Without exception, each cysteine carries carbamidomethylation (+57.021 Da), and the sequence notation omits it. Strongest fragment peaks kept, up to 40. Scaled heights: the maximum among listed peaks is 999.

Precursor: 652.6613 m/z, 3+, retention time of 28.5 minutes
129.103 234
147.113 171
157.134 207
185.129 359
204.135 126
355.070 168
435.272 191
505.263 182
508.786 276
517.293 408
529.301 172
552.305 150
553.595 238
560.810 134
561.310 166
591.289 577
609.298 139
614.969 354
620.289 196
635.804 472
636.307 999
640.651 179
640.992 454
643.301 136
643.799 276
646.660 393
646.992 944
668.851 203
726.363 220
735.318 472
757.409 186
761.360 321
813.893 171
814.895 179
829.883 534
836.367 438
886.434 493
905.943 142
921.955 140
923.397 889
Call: IALHLKDNGASTDDSAAEK - confident
PTMs: none | Elemental formula: C81H134N24O32 | Monoisotopic mass: 1954.9596 Da | Cleavages seen: 10 of 18 | Protein: Plexin domain-containing protein 2 (PLXDC2, Q6UX71) | Residues whose order the peaks leave open: L5-A10, S15-E18
Interpreted peaks: 129.103: y1-H2O | 147.113: y1 | 157.134: a2 | 185.129: b2 | 435.272: b4 | 505.263: y5 | 508.786: b10-NH3(2+) | 517.293: b10(2+) | 552.305: b11-NH3(2+) | 553.595: y16(3+) | 560.810: b11(2+) | 561.310: b11(2+) iso1 | 591.289: y17(3+) | 614.969: y18(3+) | 620.289: y6 | 646.660: prec-H2O(3+) | 646.992: prec-NH3(3+) | 668.851: b13(2+) | 726.363: b14(2+) | 735.318: y7 | 761.360: y15(2+) | 829.883: y16(2+) | 836.367: y8 | 886.434: y17(2+) | 921.955: y18(2+) | 923.397: y9

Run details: The sample derives from Homo sapiens. The digest was prepared with trypsin. Tandem mass spectra were obtained by HCD.